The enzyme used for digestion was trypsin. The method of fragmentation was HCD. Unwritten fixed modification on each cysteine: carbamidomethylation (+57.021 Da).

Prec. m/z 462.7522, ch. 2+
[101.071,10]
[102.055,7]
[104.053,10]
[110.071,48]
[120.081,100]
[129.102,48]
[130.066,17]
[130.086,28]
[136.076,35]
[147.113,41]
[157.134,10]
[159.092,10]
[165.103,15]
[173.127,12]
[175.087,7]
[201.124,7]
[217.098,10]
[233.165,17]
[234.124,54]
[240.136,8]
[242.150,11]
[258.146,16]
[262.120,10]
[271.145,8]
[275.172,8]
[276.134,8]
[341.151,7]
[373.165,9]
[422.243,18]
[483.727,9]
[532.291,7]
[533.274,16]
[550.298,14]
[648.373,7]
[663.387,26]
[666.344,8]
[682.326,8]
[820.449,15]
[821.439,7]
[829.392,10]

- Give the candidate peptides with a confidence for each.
  - NFLQFQK (confidence 99%)

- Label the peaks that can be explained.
  147.113 y1
275.172 y2
422.243 y3
550.298 y4
663.387 y5
262.120 b2
129.102 y1-H2O
130.086 y1-NH3
258.146 y2-NH3
532.291 y4-H2O
533.274 y4-NH3
234.124 a2
242.150 int LQ
276.134 int QF
101.071 imm(Q)
120.081 imm(F)

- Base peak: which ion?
  m/z 120.081 is identified as imm(F), representing the immonium ion of phenylalanine.

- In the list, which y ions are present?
  y1, y2, y3, y4 and y5.

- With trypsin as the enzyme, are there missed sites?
  It has none.

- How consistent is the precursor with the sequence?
  Calculated m/z 462.7505 implies an error of +3.6 ppm.